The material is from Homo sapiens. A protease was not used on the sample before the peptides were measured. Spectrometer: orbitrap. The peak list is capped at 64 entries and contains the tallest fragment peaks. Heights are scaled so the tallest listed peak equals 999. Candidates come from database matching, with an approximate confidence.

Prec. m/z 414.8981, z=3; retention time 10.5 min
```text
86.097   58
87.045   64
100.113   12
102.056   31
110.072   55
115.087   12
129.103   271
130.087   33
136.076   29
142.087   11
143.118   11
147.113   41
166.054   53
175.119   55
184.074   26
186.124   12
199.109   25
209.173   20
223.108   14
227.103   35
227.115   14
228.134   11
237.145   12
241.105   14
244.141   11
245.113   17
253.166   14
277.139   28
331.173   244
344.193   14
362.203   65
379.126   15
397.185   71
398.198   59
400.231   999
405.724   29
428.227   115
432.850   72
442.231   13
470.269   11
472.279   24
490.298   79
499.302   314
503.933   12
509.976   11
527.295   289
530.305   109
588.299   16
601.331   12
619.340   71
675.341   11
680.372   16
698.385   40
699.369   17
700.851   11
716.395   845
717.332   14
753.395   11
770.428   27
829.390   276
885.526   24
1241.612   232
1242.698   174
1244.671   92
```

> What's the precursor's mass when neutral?
By the relation M = (m/z − 1.00728) × 3, M is 1241.672 Da.

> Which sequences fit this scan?
SRSPVPEKSQK
Assignment confidence: confident

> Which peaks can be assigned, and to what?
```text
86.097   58 [unknown]
87.045   64 [unknown]
100.113   12 [unknown]
102.056   31 [E immonium]
110.072   55 [unknown]
115.087   12 [unknown]
129.103   271 [y1-H2O+]
130.087   33 [y1-NH3+]
136.076   29 [unknown]
142.087   11 [unknown]
143.118   11 [unknown]
147.113   41 [y1+]
166.054   53 [unknown]
175.119   55 [unknown]
184.074   26 [unknown]
186.124   12 [unknown]
199.109   25 [unknown]
209.173   20 [unknown]
223.108   14 [unknown]
227.103   35 [unknown]
227.115   14 [b2-NH3+]
228.134   11 [unknown]
237.145   12 [unknown]
241.105   14 [unknown]
244.141   11 [b2+]
245.113   17 [unknown]
253.166   14 [unknown]
277.139   28 [unknown]
331.173   244 [b3+]
344.193   14 [y3-H2O+]
362.203   65 [y3+]
379.126   15 [unknown]
397.185   71 [unknown]
398.198   59 [unknown]
400.231   999 [a4+]
405.724   29 [unknown]
428.227   115 [b4+]
432.850   72 [unknown]
442.231   13 [int(PEKS)]
470.269   11 [unknown]
472.279   24 [unknown]
490.298   79 [y4+]
499.302   314 [a5+]
503.933   12 [unknown]
509.976   11 [unknown]
527.295   289 [b5+]
530.305   109 [unknown]
588.299   16 [unknown]
601.331   12 [y5-H2O+]
619.340   71 [y5+]
675.341   11 [unknown]
680.372   16 [unknown]
698.385   40 [y6-H2O+]
699.369   17 [y6-NH3+]
700.851   11 [unknown]
716.395   845 [y6+]
717.332   14 [unknown]
753.395   11 [b7+]
770.428   27 [unknown]
829.390   276 [unknown]
885.526   24 [unknown]
1241.612   232 [unknown]
1242.698   174 [unknown]
1244.671   92 [unknown]
```

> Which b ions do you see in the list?
b2, b3, b4, b5 and b7.

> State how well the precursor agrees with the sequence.
Theoretical m/z 414.8982; mass error -0.3 ppm.

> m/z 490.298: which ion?
What appears at m/z 490.298 is y4+, namely the last 4 residues (KSQK), charge 1+.